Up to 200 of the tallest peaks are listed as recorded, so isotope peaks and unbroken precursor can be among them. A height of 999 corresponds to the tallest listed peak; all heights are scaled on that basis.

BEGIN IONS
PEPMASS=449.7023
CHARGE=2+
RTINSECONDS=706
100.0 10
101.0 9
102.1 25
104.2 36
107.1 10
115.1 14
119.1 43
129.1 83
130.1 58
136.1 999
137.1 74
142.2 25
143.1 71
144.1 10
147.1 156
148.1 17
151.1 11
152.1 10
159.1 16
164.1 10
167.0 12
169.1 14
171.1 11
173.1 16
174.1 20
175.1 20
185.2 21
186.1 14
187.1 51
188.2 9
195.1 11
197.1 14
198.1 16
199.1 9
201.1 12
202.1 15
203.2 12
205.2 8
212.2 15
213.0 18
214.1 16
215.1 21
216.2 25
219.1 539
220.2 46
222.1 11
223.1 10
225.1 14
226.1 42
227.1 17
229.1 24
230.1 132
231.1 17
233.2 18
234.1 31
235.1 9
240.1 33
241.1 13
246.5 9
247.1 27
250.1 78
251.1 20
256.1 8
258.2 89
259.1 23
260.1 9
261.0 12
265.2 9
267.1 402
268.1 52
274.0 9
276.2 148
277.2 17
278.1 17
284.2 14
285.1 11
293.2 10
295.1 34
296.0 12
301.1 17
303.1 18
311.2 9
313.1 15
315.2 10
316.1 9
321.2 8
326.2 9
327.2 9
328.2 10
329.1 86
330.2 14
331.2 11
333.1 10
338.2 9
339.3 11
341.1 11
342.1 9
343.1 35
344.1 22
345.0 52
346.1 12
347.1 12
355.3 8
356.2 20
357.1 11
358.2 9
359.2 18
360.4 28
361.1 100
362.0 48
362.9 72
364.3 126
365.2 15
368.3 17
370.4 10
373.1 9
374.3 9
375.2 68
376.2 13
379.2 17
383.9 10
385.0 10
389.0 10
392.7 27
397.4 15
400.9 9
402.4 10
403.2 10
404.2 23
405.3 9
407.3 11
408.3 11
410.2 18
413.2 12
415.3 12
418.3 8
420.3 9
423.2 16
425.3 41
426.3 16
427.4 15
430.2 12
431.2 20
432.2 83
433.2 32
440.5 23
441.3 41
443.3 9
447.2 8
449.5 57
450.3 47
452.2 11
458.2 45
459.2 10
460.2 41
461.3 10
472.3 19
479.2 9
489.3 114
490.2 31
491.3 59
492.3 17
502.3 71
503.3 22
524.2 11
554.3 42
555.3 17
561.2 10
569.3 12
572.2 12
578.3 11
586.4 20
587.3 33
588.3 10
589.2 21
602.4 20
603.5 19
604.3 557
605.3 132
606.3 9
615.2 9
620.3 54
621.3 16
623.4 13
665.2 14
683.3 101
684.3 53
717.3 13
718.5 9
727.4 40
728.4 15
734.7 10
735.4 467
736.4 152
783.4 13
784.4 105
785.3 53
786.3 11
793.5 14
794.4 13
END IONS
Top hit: YMDNVEK (confident)
Modifications: none; Formula: C38H59N9O14S; Monoisotopic mass: 897.3902 Da; Intensity explained: 31%; Protein match: Glucanase (Ccel_1249, B8I0N0); Position in protein: 253-259; Taxon: Ruminiclostridium cellulolyticum; Neutral mass: 897.390 Da; Order taken from the database: none
Assignments:
m/z 604.3: y5
m/z 735.4: y6
m/z 267.1: a2
m/z 147.1: y1
m/z 736.4: y6 iso1
m/z 276.2: y2
m/z 605.3: y5 iso1
m/z 489.3: y4
m/z 258.2: y2-H2O
m/z 129.1: y1-H2O
m/z 375.2: y3
m/z 104.2: imm. M
m/z 295.1: b2
m/z 587.3: y5-NH3
m/z 490.2: y4 iso1
m/z 376.2: y3 iso1
m/z 588.3: y5-NH3 iso1

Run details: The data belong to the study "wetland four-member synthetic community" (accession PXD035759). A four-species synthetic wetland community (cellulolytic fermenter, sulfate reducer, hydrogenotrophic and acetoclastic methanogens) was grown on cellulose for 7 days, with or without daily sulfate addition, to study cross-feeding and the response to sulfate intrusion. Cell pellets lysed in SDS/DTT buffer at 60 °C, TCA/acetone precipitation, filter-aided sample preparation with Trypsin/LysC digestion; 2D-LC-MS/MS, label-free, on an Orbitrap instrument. Experimental condition: organism: Ruminiclostridium cellulolyticum + Desulfovibrio vulgaris + Methanospirillum hungatei + Methanosaeta concilii; strain: H10 + Hildenborough + JF-1 + GP6; material: cells (quad-culture cell pellet); medium: modified VM medium with 10 g/L cellulose. The digestion used trypsin. Spectra were acquired by HCD fragmentation; the instrument was LTQ Orbitrap Elite. Fragment m/z values are accurate only to about 0.5.